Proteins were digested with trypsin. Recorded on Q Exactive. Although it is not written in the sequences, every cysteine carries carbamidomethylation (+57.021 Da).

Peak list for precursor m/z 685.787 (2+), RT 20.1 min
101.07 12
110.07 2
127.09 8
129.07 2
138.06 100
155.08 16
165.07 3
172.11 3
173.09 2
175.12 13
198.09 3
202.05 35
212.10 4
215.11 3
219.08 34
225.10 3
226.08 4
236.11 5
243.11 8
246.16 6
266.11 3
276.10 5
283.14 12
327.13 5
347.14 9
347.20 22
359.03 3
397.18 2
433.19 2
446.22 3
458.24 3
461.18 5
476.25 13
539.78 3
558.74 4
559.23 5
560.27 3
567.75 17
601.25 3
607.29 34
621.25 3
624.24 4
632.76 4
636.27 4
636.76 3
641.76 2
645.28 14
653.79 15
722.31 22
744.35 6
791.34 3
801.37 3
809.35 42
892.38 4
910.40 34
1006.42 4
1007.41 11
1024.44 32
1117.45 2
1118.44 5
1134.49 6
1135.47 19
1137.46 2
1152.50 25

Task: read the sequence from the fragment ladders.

Precursor (2+) at m/z 685.787: neutral mass 1369.559 Da.

Series: y; read from: C-terminus; start: water plus a proton (19.018):
y1 175.12: +156.10 = R
y2 246.16: +71.04 = A
y3 347.20: +101.04 = T
y4 476.25: +129.05 = E
y5 607.29: +131.04 = M
y6 722.31: +115.02 = D
y7 809.35: +87.04 = S
y8 910.40: +101.05 = T
y9 1024.44: +114.04 = N
y10 1152.50: +128.06 = Q
Spacing between the final y ion and MH+: 218.07 = tentatively A + M(+15.99), or M + S, order unknown

b series, reading in from the N-terminus, initial value a proton (1.007):
b2 219.08: +218.07 = tentatively A + M(+15.99), or M + S, order unknown
b3 347.14: +128.06 = Q
b4 461.18: +114.04 = N

These singly charged ions give only part of the sequence: <gap 218.07>QNTSDMETAR.

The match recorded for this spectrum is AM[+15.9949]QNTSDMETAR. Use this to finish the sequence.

218.07 = AM[+15.9949] (calculated 218.073)
The whole peptide comes to 1369.560 Da, against 1369.559 measured.

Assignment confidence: 99%
Assigned peaks:
101.07  imm Q
155.08  b2-CH4SO
173.09  int. TA
175.12  y1
215.11  int. QN-CO
219.08  b2
243.11  int. QN
246.16  y2
276.10  int. M[+15.9949]Q
283.14  b3-CH4SO
347.14  b3
347.20  y3
397.18  b4-CH4SO
433.19  a4
458.24  y4-H2O
461.18  b4
476.25  y4
567.75  y10-H2O 2+
607.29  y5
641.76  y11-NH3 2+
653.79  prec-CH4SO 2+
722.31  y6
791.34  y7-H2O
809.35  y7
892.38  y8-H2O
910.40  y8
1006.42  y9-H2O
1007.41  y9-NH3
1024.44  y9
1134.49  y10-H2O
1135.47  y10-NH3
1152.50  y10